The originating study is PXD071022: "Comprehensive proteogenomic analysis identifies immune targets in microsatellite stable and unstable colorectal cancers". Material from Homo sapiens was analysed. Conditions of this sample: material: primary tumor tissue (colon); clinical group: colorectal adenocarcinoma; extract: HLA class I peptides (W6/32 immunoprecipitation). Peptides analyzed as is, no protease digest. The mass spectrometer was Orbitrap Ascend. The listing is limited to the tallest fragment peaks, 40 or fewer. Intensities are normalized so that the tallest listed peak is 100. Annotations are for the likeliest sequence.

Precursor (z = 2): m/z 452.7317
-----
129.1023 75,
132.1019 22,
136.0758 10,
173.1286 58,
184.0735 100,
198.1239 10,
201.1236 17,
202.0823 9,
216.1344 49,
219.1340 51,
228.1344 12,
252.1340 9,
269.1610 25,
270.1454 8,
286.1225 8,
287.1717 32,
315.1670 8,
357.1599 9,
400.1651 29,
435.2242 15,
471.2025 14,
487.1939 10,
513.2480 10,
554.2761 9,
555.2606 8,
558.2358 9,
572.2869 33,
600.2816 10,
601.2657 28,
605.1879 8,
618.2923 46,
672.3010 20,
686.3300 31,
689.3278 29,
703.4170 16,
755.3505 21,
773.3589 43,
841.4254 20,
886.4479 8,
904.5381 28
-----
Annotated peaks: 132.1019 y1, 184.0735 internal-NS-H2O, 198.1239 b2-H2O, 201.1236 y2-H2O, 202.0823 internal-NS, 216.1344 b2, 219.1340 y2, 269.1610 b3-H2O, 270.1454 b3-NH3, 286.1225 internal-PGM, 287.1717 b3, 315.1670 y3-H2O, 357.1599 internal-APGM, 400.1651 internal-PGMN, 487.1939 internal-PGMNS, 554.2761 b6-H2O, 555.2606 b6-NH3, 572.2869 b6, 600.2816 y6-H2O, 601.2657 y6-NH3, 618.2923 y6, 672.3010 y7-NH3, 686.3300 b7, 689.3278 y7, 755.3505 b8-H2O, 773.3589 b8
Plausible peptides:
1. SKAPGMNSL - 99%
Modifications: none | Elemental formula: C37H65N11O13S | Theoretical neutral mass: 903.4484 Da | Precursor error: +0.5 ppm | Explained intensity: 69% | Backbone bonds with an ion: 5 of 8 | Species: Homo sapiens | Observed mass: 903.449 Da | Order taken from the database: S1-K2, P4-M6